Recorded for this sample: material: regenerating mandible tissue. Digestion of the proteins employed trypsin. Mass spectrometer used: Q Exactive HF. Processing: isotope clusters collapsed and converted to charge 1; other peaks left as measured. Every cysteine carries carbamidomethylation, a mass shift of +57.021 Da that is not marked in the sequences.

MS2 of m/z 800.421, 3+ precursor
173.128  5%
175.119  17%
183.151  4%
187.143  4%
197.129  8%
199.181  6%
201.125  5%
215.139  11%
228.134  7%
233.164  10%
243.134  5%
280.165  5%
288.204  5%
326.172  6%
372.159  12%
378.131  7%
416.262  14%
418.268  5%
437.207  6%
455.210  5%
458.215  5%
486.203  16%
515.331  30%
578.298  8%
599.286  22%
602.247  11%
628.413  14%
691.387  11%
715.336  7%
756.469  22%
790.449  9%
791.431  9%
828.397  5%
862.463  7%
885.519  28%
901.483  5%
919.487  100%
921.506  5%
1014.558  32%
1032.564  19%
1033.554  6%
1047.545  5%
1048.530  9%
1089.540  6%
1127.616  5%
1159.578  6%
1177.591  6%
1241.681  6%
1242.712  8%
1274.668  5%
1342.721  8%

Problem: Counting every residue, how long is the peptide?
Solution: The peptide has 22 residues.

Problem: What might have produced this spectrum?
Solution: (pyro)-QLTEM(ox)LPSILNQLGADSLTSLR, probability 99%

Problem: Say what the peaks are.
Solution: 919.487 y9, 1014.558 y10-H2O, 1032.564 y10, 175.119 y1, 602.247 b5, 215.139 int(LT), 791.431 y7, 197.129 a2, 715.336 b6, 378.131 int(TEM(ox)), 862.463 y8, 228.134 int(LN), 437.207 b4-H2O, 326.172 b3, 1274.668 y12, 455.210 b4, 901.483 y9-H2O, 201.125 int(SI), 288.204 y2, 173.128 int(SI-CO), 187.143 int(LT-CO)